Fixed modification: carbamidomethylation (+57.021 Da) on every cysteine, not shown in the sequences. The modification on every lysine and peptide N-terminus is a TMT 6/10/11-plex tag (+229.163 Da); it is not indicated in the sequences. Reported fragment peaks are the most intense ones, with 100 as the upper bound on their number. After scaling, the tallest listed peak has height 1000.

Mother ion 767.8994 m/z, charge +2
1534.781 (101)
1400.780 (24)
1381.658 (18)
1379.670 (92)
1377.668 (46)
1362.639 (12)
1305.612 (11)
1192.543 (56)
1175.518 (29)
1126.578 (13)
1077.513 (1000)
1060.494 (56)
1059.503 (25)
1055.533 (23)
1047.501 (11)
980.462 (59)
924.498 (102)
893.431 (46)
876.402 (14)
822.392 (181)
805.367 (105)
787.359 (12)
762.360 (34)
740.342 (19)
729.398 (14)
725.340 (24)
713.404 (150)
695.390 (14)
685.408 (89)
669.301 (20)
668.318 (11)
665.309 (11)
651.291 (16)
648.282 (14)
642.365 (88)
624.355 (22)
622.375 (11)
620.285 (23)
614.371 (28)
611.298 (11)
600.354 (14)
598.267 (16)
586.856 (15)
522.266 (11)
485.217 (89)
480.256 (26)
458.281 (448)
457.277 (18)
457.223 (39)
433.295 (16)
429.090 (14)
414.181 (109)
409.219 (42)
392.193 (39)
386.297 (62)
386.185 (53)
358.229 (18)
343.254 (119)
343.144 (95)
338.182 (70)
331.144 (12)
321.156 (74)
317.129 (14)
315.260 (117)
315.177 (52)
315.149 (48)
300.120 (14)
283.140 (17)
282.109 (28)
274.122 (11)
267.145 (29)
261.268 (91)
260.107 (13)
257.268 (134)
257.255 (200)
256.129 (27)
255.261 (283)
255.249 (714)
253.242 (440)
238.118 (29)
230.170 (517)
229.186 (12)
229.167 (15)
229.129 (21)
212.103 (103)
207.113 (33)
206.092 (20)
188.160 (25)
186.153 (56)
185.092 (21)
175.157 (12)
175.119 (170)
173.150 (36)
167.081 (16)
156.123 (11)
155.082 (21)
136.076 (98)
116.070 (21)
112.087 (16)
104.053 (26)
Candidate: LDPSAPGGMAAYR (very strong, 99%)
Molecular formula: C64[13C]4H108N17[15N]O20S; Calculated mass: 1533.7813 Da; Share of listed intensity explained: 62%; Protein: Xanthine dehydrogenase/oxidase (A0A3Q2CXN6); Taxon: Cyprinodon variegatus; Residues whose order the peaks leave open: none
Fragment assignments: 1077.513 y11, 230.170 intact tag, 458.281 b2, 822.392 y8, 175.119 y1, 713.404 b5, 343.254 b1, 315.260 a1, 414.181 internal PGGMA, 805.367 y8-NH3, 212.103 internal PGG, 924.498 b8, 1534.781 p, 136.076 Y immonium, 343.144 internal PGGM, 485.217 internal PGGMAA, 685.408 a5, 642.365 b4, 321.156 y2-NH3, 338.182 y2, 980.462 y10, 1192.543 y12, 1060.494 y11-NH3, 893.431 y9, 409.219 y3, 392.193 y3-NH3, 238.118 internal PSA-H2O, 1175.518 y12-NH3, 614.371 a4, 282.109 internal DPS-H2O, 256.129 internal PSA, 104.053 M immonium, 480.256 y4, 1059.503 y11-H2O, 725.340 y7, 1055.533 b9, 624.355 b4-H2O, 155.082 internal PG, 185.092 internal PS, 283.140 internal APGG, 167.081 internal PS-H2O, 651.291 y6-NH3, 112.087 R-NH3 immonium, 317.129 internal GGMA, 695.390 b5-H2O, 300.120 internal DPS, 876.402 y9-NH3, 260.107 internal GMA, 1126.578 b10, 331.144 internal GMAA, 668.318 y6, 274.122 internal MAA, 611.298 y5

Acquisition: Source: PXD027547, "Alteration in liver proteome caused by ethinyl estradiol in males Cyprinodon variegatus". The sample under study is from Cyprinodon variegatus. Recorded for this sample: run type: fraction series; material: liver; sex: male; TMT mix: 5 ethinyl estradiol 100 ng/L pools and 5 solvent control (DMSO) pools; time: 7 days exposure. The protein sample was treated with trypsin for digestion. Data were collected on LTQ Orbitrap Elite.